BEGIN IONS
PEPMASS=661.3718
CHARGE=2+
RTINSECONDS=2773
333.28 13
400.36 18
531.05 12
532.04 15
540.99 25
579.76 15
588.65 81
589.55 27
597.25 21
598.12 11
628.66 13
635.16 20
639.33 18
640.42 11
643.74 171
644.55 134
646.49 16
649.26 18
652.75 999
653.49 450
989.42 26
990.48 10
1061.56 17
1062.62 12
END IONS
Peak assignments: y10(2+) (540.99) | b11(2+) or y11-18(2+) (588.65) | parent-18(2+) (652.75)
Best hit: QIGQSGHTIRPK (confidence 90%)
Precursor mass error: +2.1 ppm
Intensity explained: 51%
Backbone bonds with an ion: 1 of 11
Precursor neutral mass: 1320.729 Da
Residues the ladder does not order: Q1-I2, G3-K12

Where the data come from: Peptides were produced with trypsin as the protease. Instrument and fragmentation method: LTQ Orbitrap, CID. Fragment tolerance: 0.5 m/z.